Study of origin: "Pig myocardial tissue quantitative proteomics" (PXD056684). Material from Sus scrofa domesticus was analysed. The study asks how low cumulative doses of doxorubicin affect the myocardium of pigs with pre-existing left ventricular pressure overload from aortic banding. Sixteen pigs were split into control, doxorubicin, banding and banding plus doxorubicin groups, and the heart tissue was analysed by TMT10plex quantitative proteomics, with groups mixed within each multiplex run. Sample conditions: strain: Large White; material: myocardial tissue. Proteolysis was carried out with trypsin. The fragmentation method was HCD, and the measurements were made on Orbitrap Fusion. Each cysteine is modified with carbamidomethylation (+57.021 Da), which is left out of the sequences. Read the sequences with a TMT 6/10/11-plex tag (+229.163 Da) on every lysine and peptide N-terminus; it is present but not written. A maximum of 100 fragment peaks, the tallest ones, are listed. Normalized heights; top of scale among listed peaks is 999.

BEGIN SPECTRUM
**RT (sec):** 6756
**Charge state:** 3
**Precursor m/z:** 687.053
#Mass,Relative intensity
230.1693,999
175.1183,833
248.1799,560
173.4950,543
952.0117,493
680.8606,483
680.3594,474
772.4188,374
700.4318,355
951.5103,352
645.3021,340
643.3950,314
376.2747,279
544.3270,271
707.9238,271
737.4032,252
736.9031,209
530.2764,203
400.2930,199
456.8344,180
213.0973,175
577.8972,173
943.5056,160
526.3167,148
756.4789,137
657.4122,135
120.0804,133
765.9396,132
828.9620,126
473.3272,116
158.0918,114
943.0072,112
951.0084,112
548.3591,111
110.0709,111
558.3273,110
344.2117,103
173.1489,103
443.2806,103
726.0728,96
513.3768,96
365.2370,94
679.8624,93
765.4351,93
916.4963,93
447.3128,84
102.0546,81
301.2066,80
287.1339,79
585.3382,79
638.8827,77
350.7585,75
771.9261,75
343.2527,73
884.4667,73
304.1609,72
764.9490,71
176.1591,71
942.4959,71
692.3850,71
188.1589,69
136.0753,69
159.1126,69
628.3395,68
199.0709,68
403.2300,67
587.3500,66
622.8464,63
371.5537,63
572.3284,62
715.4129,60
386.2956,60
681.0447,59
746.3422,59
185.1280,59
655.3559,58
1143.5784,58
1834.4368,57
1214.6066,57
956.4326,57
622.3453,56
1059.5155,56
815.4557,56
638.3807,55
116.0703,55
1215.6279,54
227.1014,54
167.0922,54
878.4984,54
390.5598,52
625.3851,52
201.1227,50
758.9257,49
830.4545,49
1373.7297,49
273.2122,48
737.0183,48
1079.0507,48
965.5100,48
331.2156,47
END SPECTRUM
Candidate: ANDDLKEN[+0.9840]IAIVER
Match probability: 99%
Chemical formula: C83[13C]8H153N21[15N]2O30
Calculated mass: 2058.1363 Da
Backbone bonds with an ion: 11 of 13
Neutral mass: 2058.137 Da
Explained peaks: 230.1693 -> cleaved tag, 175.1183 -> y1, 680.8606 -> b8^2+ 13C, 680.3594 -> b8^2+, 772.4188 -> b10^2+, 700.4318 -> y6, 645.3021 -> b4, 707.9238 -> y10^2+, 737.4032 -> b9^2+ 13C, 736.9031 -> b9^2+, 530.2764 -> b3, 943.5056 -> b13^2+ 13C, 765.9396 -> y11^2+ 13C, 828.9620 -> b11^2+, 158.0918 -> y1-NH3, 943.0072 -> b13^2+, 558.3273 -> b6^2+, 765.4351 -> y11^2+, 102.0546 -> immonium E, 301.2066 -> b1, 287.1339 -> y2-NH3, 304.1609 -> y2, 403.2300 -> y3, 587.3500 -> y5, 622.8464 -> b7^2+, 715.4129 -> internal DLKE, 681.0447 -> parent-H2O^3+, 815.4557 -> y7, 878.4984 -> b12^2+, 273.2122 -> a1